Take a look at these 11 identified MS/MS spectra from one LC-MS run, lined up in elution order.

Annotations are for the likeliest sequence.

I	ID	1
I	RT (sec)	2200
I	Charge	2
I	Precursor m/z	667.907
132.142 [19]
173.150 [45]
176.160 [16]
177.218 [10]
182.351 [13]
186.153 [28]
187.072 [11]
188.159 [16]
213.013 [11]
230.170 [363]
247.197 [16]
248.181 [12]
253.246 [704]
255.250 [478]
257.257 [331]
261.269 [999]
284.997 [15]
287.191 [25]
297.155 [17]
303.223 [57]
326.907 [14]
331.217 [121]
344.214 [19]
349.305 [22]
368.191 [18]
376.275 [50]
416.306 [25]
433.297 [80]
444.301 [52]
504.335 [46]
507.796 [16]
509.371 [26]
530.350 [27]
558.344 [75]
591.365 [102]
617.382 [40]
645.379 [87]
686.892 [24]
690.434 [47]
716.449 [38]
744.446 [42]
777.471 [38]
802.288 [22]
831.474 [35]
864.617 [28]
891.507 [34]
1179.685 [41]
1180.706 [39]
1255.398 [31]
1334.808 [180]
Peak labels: 376.275 -> y(1) +K[TMT6plex]; 433.297 -> y(2) +G; 504.335 -> y(3) +A; 591.365 -> y(4) +S; 690.434 -> y(5) +V; 777.471 -> y(6) +S; 891.507 -> y(7) +N; 331.217 -> b(1) +[TMT6plex]-T; 444.301 -> b(2) +L; 558.344 -> b(3) +N; 645.379 -> b(4) +S; 744.446 -> b(5) +V; 831.474 -> b(6) +S; 303.223 -> a(1); 416.306 -> a(2); 530.350 -> a(3); 617.382 -> a(4); 716.449 -> a(5); 1334.808 -> precursor; 230.170 -> intact tag
Leading candidate: [TMT6plex]-TLNSVSAGK[TMT6plex] (confidence 0.99)
Measured neutral mass: 1333.799 Da

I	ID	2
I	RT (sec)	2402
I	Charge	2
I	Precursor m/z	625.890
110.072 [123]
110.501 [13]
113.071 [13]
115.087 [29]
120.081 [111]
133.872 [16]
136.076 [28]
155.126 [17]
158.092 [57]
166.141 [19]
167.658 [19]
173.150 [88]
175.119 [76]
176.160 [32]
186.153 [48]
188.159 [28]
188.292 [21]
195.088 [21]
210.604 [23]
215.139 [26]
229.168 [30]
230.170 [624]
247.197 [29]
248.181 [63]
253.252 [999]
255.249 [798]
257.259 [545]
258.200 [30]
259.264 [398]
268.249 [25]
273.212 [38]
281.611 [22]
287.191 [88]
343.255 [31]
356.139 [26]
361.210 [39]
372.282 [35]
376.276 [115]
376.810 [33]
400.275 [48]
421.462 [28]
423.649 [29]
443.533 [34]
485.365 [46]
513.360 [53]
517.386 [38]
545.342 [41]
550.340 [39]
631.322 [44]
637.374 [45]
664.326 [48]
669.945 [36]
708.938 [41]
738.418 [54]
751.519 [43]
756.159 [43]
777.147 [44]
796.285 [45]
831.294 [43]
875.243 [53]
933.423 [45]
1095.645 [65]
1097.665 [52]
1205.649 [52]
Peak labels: 376.276 -> y(1) +K[TMT6plex]; 550.340 -> y(3) +SS; 637.374 -> y(4) +S; 738.418 -> y(5) +T; 287.191 -> b(1) +[TMT6plex]-G; 400.275 -> b(2) +L; 513.360 -> b(3) +L; 372.282 -> a(2); 485.365 -> a(3); 230.170 -> intact tag
Leading candidate: [TMT6plex]-GLLTSSSK[TMT6plex] (confidence 0.90)
Measured neutral mass: 1249.765 Da

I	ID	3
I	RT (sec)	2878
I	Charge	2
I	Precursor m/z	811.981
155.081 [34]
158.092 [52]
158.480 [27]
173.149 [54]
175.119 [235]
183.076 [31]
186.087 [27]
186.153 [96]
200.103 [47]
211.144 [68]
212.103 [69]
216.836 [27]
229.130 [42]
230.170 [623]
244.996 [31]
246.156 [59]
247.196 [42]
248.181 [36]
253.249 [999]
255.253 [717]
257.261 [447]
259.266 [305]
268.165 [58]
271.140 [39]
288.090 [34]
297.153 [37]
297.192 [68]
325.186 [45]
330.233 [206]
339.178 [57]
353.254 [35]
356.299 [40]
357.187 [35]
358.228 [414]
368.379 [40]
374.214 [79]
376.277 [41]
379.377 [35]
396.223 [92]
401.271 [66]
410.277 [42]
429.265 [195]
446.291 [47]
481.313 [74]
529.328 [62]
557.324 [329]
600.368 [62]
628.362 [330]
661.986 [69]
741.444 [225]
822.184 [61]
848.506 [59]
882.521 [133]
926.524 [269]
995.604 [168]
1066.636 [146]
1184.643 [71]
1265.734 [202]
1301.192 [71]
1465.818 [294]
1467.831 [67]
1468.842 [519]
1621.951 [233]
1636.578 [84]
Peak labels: 175.119 -> y(1) +R; 246.156 -> y(2) +A; 374.214 -> y(3) +Q; 882.521 -> y(9); 995.604 -> y(10) +L; 1066.636 -> y(11) +A; 1265.734 -> y(13) +AQ; 358.228 -> b(1) +[TMT6plex]-Q; 429.265 -> b(2) +A; 557.324 -> b(3) +Q; 628.362 -> b(4) +A; 741.444 -> b(5) +L; 926.524 -> b(8) +AGG; 158.092 -> y(1)-NH3; 229.130 -> y(2)-NH3; 357.187 -> y(3)-NH3; 330.233 -> a(1); 401.271 -> a(2); 529.328 -> a(3); 600.368 -> a(4); 186.087 -> internal-AGG; 212.103 -> internal-GGP; 268.165 -> internal-GPL; 271.140 -> internal-AQA; 325.186 -> internal-GGPL; 230.170 -> intact tag
Leading candidate: [TMT6plex]-QAQALAGGPLIQAR (confidence 0.99)
Measured neutral mass: 1621.947 Da

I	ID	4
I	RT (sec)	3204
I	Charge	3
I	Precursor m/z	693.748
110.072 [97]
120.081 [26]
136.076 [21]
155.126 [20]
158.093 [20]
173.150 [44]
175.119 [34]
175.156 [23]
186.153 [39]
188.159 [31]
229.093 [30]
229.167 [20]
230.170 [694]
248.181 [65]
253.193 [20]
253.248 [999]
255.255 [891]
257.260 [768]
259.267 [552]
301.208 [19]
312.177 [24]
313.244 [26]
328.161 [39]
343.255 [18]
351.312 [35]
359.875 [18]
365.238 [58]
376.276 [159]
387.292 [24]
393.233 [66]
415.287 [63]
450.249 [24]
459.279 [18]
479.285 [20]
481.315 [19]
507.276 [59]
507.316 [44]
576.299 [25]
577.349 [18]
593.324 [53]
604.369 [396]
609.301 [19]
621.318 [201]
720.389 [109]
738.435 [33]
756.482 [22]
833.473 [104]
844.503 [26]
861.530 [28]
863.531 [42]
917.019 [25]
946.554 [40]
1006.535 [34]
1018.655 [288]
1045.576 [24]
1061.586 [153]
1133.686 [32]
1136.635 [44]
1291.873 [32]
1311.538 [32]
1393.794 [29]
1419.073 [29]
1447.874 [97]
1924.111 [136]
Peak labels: 376.276 -> y(1) +K[TMT6plex]; 507.316 -> y(2) +M; 604.369 -> y(3) +P; 481.315 -> y(4)^2 +K[TMT6plex]; 1018.655 -> y(5) +G; 1133.686 -> y(6) +D; 393.233 -> b(1) +[TMT6plex]-Y; 507.276 -> b(2) +N; 621.318 -> b(3) +N; 720.389 -> b(4) +V; 833.473 -> b(5) +L; 946.554 -> b(6) +L; 1061.586 -> b(7) +D; 738.435 -> b(9)^2 +GK[TMT6plex]; 365.238 -> a(1); 479.285 -> a(2); 593.324 -> a(3); 328.161 -> internal-NNV; 136.076 -> Y immonium; 230.170 -> intact tag
Leading candidate: [TMT6plex]-YNNVLLDGK[TMT6plex]PMK[TMT6plex] (confidence 0.99)
Measured neutral mass: 2078.222 Da

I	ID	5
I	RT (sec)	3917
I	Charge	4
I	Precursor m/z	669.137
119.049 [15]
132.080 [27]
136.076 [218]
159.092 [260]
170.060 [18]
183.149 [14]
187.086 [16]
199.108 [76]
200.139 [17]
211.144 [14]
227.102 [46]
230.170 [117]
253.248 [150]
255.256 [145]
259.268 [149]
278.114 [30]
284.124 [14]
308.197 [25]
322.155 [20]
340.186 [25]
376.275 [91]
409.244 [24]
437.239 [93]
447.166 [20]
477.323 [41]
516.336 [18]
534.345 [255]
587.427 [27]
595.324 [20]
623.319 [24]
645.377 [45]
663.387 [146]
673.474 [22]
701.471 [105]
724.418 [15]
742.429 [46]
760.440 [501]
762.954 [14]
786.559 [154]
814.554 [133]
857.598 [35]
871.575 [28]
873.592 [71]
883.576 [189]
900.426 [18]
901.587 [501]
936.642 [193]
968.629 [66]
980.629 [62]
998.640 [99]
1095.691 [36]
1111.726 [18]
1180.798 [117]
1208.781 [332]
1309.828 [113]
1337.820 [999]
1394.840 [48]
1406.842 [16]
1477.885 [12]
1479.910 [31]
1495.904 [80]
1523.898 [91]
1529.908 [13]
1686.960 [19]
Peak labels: 376.275 -> y(1) +K[TMT6plex]; 477.323 -> y(2) +T; 534.345 -> y(3) +G; 663.387 -> y(4) +E; 760.440 -> y(5) +P; 587.427 -> b(1) +[TMT6plex]-K[TMT6plex]; 701.471 -> b(2) +N; 814.554 -> b(3) +I; 901.587 -> b(4) +S; 998.640 -> b(5) +P; 1095.691 -> b(6) +P; 1208.781 -> b(7) +L; 1337.820 -> b(8) +E; 1523.898 -> b(9) +W; 1686.960 -> b(10) +Y; 516.336 -> y(3)-H2O; 645.377 -> y(4)-H2O; 742.429 -> y(5)-H2O; 883.576 -> b(4)-H2O; 980.629 -> b(5)-H2O; 673.474 -> a(2); 786.559 -> a(3); 873.592 -> a(4); 1309.828 -> a(8); 1495.904 -> a(9); 183.149 -> internal-PL-CO; 199.108 -> internal-PE-CO; 211.144 -> internal-PL; 227.102 -> internal-PE; 278.114 -> internal-YN; 284.124 -> internal-PEG; 308.197 -> internal-PPL; 340.186 -> internal-PLE; 437.239 -> internal-PPLE; 623.319 -> internal-PPLEW; 136.076 -> Y immonium; 159.092 -> W immonium; 230.170 -> intact tag
Leading candidate: [TMT6plex]-K[TMT6plex]NISPPLEWYNLPEGTK[TMT6plex] (confidence 0.99)
Measured neutral mass: 2672.519 Da

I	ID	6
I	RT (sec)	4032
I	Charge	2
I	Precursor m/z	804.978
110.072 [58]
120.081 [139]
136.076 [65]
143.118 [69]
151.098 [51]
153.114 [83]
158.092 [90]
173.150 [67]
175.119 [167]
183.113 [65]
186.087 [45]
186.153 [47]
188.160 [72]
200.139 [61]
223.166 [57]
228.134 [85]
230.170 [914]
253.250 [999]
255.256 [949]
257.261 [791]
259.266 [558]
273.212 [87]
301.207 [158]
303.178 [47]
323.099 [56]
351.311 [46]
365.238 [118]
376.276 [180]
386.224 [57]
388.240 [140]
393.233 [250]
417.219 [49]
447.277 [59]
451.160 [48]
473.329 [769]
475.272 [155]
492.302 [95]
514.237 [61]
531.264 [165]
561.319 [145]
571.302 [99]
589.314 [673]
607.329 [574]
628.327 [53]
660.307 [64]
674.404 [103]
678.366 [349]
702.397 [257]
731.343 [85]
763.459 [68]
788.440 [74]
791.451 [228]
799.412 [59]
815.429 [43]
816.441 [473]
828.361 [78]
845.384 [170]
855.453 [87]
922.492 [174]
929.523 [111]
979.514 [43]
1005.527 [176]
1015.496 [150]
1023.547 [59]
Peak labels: 376.276 -> y(1) +K[TMT6plex]; 473.329 -> y(2) +P; 393.233 -> b(1) +[TMT6plex]-Y; 492.302 -> b(2) +V; 607.329 -> b(3) +D; 678.366 -> b(4) +A; 791.451 -> b(5) +I; 922.492 -> b(6) +M; 1023.547 -> b(7) +T; 589.314 -> b(3)-H2O; 1005.527 -> b(7)-H2O; 365.238 -> a(1); 763.459 -> a(5); 417.219 -> internal-AIMT; 136.076 -> Y immonium; 230.170 -> intact tag
Leading candidate: [TMT6plex]-YVDAIMTIPK[TMT6plex] (confidence 0.99)
Measured neutral mass: 1607.941 Da

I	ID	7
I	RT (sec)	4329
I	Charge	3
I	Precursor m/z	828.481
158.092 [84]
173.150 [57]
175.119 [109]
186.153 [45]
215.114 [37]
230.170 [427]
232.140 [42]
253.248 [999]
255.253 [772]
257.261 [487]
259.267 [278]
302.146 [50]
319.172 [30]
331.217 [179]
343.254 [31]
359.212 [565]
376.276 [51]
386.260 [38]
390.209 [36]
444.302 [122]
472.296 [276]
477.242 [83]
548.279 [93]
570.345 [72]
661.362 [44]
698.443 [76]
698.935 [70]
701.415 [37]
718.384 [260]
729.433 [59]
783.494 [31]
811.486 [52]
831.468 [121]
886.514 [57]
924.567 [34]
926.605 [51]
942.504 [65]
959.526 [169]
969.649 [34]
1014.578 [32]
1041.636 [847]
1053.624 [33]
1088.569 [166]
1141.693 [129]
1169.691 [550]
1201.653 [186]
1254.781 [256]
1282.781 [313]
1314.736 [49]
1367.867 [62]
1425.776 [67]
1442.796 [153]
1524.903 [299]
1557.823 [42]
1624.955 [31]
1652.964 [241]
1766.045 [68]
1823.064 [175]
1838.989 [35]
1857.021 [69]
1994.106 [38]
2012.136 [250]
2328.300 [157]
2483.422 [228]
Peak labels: 175.119 -> y(1) +R; 232.140 -> y(2) +G; 319.172 -> y(3) +S; 390.209 -> y(4) +A; 477.242 -> y(5) +S; 548.279 -> y(6) +A; 661.362 -> y(7) +L; 718.384 -> y(8) +G; 831.468 -> y(9) +L; 959.526 -> y(10) +Q; 1088.569 -> y(11) +E; 1201.653 -> y(12) +L; 1314.736 -> y(13) +I; 1442.796 -> y(14) +Q; 1557.823 -> y(15) +D; 2012.136 -> y(17) +PK[TMT6plex]; 359.212 -> b(1) +[TMT6plex]-E; 472.296 -> b(2) +I; 926.605 -> b(4) +PK[TMT6plex]; 1041.636 -> b(5) +D; 1169.691 -> b(6) +Q; 1282.781 -> b(7) +I; 1524.903 -> b(9) +LE; 1652.964 -> b(10) +Q; 1766.045 -> b(11) +L; 1823.064 -> b(12) +G; 158.092 -> y(1)-NH3; 215.114 -> y(2)-NH3; 302.146 -> y(3)-NH3; 942.504 -> y(10)-NH3; 1425.776 -> y(14)-NH3; 1994.106 -> y(17)-H2O; 331.217 -> a(1); 444.302 -> a(2); 1141.693 -> a(6); 1254.781 -> a(7); 2483.422 -> precursor; 570.345 -> internal-PK[TMT6plex]D; 811.486 -> internal-PK[TMT6plex]DQI; 924.567 -> internal-PK[TMT6plex]DQIL; 230.170 -> intact tag
Leading candidate: [TMT6plex]-EIPK[TMT6plex]DQILEQLGLASASGR (confidence 0.99)
Measured neutral mass: 2482.421 Da

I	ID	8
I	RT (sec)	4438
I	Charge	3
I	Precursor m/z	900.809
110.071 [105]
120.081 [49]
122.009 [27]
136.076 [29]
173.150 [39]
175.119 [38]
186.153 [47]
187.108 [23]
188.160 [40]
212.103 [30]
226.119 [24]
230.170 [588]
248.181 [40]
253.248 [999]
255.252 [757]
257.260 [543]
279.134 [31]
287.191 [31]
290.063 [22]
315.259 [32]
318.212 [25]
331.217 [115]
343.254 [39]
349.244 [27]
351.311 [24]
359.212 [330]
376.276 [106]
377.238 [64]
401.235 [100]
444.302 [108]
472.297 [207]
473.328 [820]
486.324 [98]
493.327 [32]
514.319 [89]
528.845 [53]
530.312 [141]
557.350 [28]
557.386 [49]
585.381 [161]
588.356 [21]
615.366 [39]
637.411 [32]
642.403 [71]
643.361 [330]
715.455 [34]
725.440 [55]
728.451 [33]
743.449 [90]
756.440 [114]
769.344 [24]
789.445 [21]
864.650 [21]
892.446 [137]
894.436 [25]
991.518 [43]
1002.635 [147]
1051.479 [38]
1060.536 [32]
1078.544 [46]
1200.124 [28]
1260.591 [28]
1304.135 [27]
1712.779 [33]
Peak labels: 376.276 -> y(1) +K[+229.1629]; 473.328 -> y(2) +P; 588.356 -> y(3) +D; 1002.635 -> y(5) +GK[+229.1629]; 359.212 -> b(1) +[+229.1629]-E; 472.297 -> b(2) +I; 585.381 -> b(3) +L; 642.403 -> b(4) +G; 743.449 -> b(5) +T; 892.446 -> b(6) +C[+45.9877]; 991.518 -> b(7) +V; 1078.544 -> b(8) +S; 725.440 -> b(5)-H2O; 1060.536 -> b(8)-H2O; 331.217 -> a(1); 444.302 -> a(2); 557.386 -> a(3); 715.455 -> a(5); 530.312 -> internal-DGK[+229.1629]; 230.170 -> intact tag
Leading candidate: [+229.1629]-EILGTC[+45.9877]VSVGC[+45.9877]TVDGK[+229.1629]DPK[+229.1629] (confidence 0.90)
Measured neutral mass: 2699.405 Da

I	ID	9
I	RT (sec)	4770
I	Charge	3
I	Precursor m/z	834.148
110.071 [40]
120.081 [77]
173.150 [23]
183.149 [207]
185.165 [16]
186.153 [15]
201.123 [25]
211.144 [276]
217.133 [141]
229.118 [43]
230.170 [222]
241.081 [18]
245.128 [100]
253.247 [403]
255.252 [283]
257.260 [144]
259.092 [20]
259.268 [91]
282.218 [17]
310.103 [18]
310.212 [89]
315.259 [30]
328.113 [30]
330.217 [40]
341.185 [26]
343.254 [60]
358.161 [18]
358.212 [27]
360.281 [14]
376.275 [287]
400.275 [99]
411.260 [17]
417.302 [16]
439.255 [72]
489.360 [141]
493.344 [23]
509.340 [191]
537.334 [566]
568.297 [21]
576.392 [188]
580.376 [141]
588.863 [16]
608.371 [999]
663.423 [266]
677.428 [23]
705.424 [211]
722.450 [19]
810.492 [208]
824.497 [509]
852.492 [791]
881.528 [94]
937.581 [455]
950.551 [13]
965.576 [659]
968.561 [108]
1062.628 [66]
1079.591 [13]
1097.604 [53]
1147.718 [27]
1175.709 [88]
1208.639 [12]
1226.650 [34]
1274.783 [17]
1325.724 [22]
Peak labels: 376.275 -> y(1) +K[TMT6plex]; 489.360 -> y(2) +L; 576.392 -> y(3) +S; 663.423 -> y(4) +S; 810.492 -> y(5) +F; 881.528 -> y(6) +A; 968.561 -> y(7) +S; 1097.604 -> y(8) +E; 1226.650 -> y(9) +E; 1325.724 -> y(10) +V; 1079.591 -> y(18)^2; 343.254 -> b(1) +[TMT6plex]-L; 400.275 -> b(2) +G; 537.334 -> b(3) +H; 608.371 -> b(4) +A; 705.424 -> b(5) +P; 852.492 -> b(6) +F; 965.576 -> b(7) +I; 1062.628 -> b(8) +P; 1175.709 -> b(9) +L; 1274.783 -> b(10) +V; 950.551 -> y(7)-H2O; 1208.639 -> y(9)-H2O; 315.259 -> a(1); 509.340 -> a(3); 580.376 -> a(4); 677.428 -> a(5); 824.497 -> a(6); 937.581 -> a(7); 1147.718 -> a(9); 183.149 -> internal-IP-CO; 201.123 -> internal-SL; 211.144 -> internal-IP; 217.133 -> internal-PF-CO; 229.118 -> internal-VE; 241.081 -> internal-EE-H2O; 245.128 -> internal-PF; 259.092 -> internal-EE; 310.212 -> internal-PLV; 358.161 -> internal-VEE; 358.212 -> internal-PFI; 439.255 -> internal-PLVE; 568.297 -> internal-PLVEE; 110.071 -> H immonium; 120.081 -> F immonium; 230.170 -> intact tag
Leading candidate: [TMT6plex]-LGHAPFIPLVEESAFSSLK[TMT6plex] (confidence 0.99)
Measured neutral mass: 2499.422 Da

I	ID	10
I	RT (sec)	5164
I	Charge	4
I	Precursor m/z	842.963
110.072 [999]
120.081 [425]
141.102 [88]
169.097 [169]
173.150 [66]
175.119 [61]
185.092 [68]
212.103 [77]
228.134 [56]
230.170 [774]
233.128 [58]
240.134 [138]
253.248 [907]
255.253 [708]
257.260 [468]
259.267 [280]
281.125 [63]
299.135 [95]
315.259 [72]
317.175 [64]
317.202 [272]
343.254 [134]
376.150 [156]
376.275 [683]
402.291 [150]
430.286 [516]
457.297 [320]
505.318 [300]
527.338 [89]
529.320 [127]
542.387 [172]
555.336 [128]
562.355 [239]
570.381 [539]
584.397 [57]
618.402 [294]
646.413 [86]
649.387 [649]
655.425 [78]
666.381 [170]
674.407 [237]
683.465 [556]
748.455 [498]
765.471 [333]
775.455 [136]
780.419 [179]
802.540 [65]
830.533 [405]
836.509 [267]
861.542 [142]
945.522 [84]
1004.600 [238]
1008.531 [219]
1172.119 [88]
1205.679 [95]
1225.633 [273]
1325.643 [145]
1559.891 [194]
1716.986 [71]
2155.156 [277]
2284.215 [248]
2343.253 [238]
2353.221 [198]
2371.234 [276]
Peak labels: 376.275 -> y(1) +K[TMT6plex]; 562.355 -> y(2) +W; 649.387 -> y(3) +S; 748.455 -> y(4) +V; 861.542 -> y(5) +L; 343.254 -> b(1) +[TMT6plex]-L; 457.297 -> b(2) +N; 570.381 -> b(3) +L; 683.465 -> b(4) +L; 830.533 -> b(5) +F; 1205.679 -> b(8) +PYD; 1716.986 -> b(12); 2155.156 -> b(16); 2284.215 -> b(17) +E; 2371.234 -> b(18) +S; 2353.221 -> b(18)-H2O; 315.259 -> a(1); 542.387 -> a(3); 802.540 -> a(5); 2343.253 -> a(18); 228.134 -> internal-NL; 376.150 -> internal-PYD; 110.072 -> H immonium; 120.081 -> F immonium; 230.170 -> intact tag
Leading candidate: [TMT6plex]-LNLLFPYDIEIRPPEDESHLVSWK[TMT6plex] (confidence 0.99)
Measured neutral mass: 3367.823 Da

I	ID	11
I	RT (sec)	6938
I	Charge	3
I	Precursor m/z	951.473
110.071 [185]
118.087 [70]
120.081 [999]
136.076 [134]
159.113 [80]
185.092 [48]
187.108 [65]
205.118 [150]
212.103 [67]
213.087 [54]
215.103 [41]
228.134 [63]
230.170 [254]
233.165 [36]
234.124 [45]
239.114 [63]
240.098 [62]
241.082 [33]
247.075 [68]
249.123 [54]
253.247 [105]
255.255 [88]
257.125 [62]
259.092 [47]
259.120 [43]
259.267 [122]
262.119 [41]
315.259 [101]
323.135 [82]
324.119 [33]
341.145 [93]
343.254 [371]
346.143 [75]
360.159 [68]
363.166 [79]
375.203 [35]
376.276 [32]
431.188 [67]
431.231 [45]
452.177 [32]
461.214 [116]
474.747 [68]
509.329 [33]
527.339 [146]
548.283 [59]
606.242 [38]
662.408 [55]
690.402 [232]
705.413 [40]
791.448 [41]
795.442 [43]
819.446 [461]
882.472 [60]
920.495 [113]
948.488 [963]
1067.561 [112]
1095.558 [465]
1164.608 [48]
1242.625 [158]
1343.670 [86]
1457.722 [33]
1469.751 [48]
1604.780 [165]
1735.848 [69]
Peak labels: 118.087 -> y(1) +V; 205.118 -> y(2) +S; 343.254 -> b(1) +[TMT6plex]-L; 527.339 -> b(3) +PS; 690.402 -> b(4) +Y; 819.446 -> b(5) +E; 948.488 -> b(6) +E; 1095.558 -> b(7) +F; 1242.625 -> b(8) +F; 1343.670 -> b(9) +T; 1457.722 -> b(10) +N; 1604.780 -> b(11) +F; 187.108 -> y(2)-H2O; 509.329 -> b(3)-H2O; 315.259 -> a(1); 662.408 -> a(4); 791.448 -> a(5); 920.495 -> a(6); 1067.561 -> a(7); 185.092 -> internal-PS; 215.103 -> internal-DV; 228.134 -> internal-VQ; 234.124 -> internal-NF-CO; 241.082 -> internal-EE-H2O; 247.075 -> internal-MD; 249.123 -> internal-FT; 257.125 -> internal-QQ; 259.092 -> internal-EE; 262.119 -> internal-NF; 346.143 -> internal-MDV; 360.159 -> internal-LMD; 363.166 -> internal-FTN; 375.203 -> internal-NFL; 606.242 -> internal-PSYEE; 120.081 -> F immonium; 136.076 -> Y immonium; 230.170 -> intact tag
Leading candidate: [TMT6plex]-LPSYEEFFTNFLMDVVQQTESV (confidence 0.99)
Measured neutral mass: 2851.397 Da
Another precursor seems to contribute: [TMT6plex]-IGFSATTGAEYAAHEVLSWSFHSELSGTSSSK[TMT6plex] [z=4] - 376.276 -> y(1); 705.413 -> b(5); 795.442 -> y(6); 882.472 -> y(7); 1164.608 -> b(10); 1469.751 -> b(13); 1735.848 -> b(15)

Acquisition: Species sampled: Lathyrus oleraceus subsp. oleraceus. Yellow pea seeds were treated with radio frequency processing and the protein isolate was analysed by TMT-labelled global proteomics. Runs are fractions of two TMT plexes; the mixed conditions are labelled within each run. Recorded for this sample: material: seed protein isolate. Peptides were generated by digestion with trypsin. What were the spectra measured on? Q Exactive.